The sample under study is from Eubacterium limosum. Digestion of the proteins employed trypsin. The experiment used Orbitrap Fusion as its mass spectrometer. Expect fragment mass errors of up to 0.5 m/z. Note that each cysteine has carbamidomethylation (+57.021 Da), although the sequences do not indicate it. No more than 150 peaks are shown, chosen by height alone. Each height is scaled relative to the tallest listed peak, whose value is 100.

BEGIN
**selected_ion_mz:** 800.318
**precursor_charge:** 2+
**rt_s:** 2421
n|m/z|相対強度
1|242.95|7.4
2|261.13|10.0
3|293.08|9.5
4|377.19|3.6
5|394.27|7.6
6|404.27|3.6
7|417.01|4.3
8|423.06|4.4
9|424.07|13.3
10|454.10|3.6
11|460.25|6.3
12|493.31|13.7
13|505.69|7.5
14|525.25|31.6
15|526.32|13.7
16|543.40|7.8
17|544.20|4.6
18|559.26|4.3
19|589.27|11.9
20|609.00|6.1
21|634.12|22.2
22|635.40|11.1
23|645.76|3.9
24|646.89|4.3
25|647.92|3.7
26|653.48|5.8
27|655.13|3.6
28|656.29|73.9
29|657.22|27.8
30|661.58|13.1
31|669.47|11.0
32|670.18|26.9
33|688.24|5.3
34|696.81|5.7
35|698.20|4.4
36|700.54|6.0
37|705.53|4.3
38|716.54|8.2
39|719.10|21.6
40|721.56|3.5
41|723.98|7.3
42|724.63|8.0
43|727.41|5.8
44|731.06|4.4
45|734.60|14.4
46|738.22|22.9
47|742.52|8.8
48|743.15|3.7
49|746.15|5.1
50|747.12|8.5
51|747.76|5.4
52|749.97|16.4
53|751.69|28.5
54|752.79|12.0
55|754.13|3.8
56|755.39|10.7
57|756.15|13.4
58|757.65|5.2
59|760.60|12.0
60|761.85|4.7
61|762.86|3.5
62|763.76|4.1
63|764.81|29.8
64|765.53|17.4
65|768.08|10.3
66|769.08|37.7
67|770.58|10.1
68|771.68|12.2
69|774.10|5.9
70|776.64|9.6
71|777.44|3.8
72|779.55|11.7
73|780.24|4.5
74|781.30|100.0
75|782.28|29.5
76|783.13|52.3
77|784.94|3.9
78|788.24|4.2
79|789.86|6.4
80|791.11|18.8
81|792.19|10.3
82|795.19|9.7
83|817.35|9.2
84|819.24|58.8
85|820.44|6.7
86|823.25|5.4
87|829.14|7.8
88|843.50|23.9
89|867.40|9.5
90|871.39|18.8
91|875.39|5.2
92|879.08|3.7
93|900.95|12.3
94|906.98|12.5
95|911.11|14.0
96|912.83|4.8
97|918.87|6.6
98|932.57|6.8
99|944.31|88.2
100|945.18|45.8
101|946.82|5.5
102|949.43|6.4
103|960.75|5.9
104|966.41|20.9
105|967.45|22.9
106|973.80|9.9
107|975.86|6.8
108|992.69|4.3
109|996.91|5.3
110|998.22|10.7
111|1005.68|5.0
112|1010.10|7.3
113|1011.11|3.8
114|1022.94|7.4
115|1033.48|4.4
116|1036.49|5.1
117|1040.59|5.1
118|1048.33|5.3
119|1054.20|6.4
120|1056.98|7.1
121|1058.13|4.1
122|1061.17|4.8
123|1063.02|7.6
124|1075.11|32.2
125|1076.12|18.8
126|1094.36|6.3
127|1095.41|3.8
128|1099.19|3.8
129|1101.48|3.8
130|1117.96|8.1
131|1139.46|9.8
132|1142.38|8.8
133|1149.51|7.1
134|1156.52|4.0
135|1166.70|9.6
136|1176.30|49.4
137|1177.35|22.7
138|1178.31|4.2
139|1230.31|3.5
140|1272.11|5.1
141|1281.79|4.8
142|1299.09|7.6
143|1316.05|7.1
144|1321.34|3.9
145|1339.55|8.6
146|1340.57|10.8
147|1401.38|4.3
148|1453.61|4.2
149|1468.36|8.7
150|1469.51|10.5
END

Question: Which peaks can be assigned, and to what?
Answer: y2 = 261.13 | y3 = 424.07 | y4 = 525.25 | y4 iso1 = 526.32 | b5 = 634.12 | y5 = 656.29 | y5 iso1 = 657.22 | b6 = 781.30 | b6 iso1 = 782.28 | y6 = 819.24 | y6 iso1 = 820.44 | b7 = 944.31 | b7 iso1 = 945.18 | y7 = 966.41 | b9 = 1176.30 | b9 iso1 = 1177.35 | b10 = 1339.55 | b11 = 1468.36

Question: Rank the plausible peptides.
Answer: EDMEEFYMTYEL
Assignment confidence: secure

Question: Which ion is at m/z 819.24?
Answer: That peak, m/z 819.24, is y6: the last 6 residues (YMTYEL), charge 1+.

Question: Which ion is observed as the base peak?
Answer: mz=781.30; ion=b6; description=the first 6 residues (EDMEEF), charge 1+

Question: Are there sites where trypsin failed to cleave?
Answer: None were missed.